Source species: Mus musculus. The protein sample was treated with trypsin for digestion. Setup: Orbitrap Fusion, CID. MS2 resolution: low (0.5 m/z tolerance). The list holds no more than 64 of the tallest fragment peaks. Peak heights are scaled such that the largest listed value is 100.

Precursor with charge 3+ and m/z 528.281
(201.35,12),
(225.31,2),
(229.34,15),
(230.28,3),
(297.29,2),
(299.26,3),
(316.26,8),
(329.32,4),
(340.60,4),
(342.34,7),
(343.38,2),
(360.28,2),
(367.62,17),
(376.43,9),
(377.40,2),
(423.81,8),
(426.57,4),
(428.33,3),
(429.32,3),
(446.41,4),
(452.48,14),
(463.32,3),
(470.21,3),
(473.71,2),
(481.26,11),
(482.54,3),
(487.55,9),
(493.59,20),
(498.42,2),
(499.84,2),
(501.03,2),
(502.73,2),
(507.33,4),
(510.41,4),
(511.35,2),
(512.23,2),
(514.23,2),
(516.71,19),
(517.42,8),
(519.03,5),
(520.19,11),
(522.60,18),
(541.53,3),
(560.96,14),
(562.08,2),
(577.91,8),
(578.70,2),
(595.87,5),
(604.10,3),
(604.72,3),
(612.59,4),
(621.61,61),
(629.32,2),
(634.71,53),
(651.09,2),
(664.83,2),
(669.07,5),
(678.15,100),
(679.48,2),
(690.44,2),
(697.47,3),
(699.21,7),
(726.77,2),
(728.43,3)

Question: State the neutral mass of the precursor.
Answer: Neutral mass: 1581.821 Da; formula: (m/z − 1.00728) × 3.

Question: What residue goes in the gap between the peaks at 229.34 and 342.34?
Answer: Gap: 113.00 | Match: leucine or isoleucine (L/I) | Residue mass: 113.08

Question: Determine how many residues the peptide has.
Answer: Number of residues: 12.

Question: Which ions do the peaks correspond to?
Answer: y1 +K(+229.16) 376.43, y3 +FR 679.48, y8²⁺ 577.91, y9²⁺ +S 621.61, y10²⁺ +I 678.15, b2 +DI 229.34, b3 +I 342.34, b4 +S 429.32, b10-H2O²⁺ 517.42, a2 201.35, precursor-H2O³⁺ 522.60, y1+i 377.40

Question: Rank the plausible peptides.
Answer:
1) DIISDTSGDFRK(+229.16)	0.99

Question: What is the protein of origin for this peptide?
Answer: Annexin A2 (Anxa2, P07356), residues 158 to 169.

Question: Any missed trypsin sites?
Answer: 1, C-terminal to R11.

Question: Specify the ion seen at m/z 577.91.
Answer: m/z: 577.91 | Ion: y8²⁺ | Description: the last 8 residues (DTSGDFRK), charge 2+